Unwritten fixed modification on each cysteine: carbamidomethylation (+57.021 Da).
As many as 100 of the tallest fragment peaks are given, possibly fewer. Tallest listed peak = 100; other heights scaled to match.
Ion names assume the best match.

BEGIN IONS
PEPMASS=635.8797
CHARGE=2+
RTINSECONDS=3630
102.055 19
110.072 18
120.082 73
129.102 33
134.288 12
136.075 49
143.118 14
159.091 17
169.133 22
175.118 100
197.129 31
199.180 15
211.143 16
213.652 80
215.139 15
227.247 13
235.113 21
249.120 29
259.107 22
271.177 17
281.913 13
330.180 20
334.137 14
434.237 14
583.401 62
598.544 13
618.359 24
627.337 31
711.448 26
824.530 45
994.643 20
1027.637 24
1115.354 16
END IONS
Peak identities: 102.055 [a1], 120.082 [Imm-F], 175.118 [y1], 211.143 [internal-PI], 249.120 [a2], 259.107 [b2-18], 334.137 [b3], 711.448 [y6], 824.530 [y7], 994.643 [y9]
First choice: EFGLLQPIVVR, probability 99%
Modifications: none; Molecular formula: C60H99N15O15; Theoretical neutral mass: 1269.7445 Da; Matched intensity: 39%; Bond coverage: 5 of 10; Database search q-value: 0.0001; Protein match: Probable chromosome-partitioning protein ParB (parB, P9WIJ9); Protein's organism: Mycobacterium tuberculosis

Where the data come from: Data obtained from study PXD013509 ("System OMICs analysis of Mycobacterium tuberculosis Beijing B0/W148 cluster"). Sample organism: Mycobacterium tuberculosis. The proteins were cleaved with trypsin. Instrument for these spectra: Q Exactive.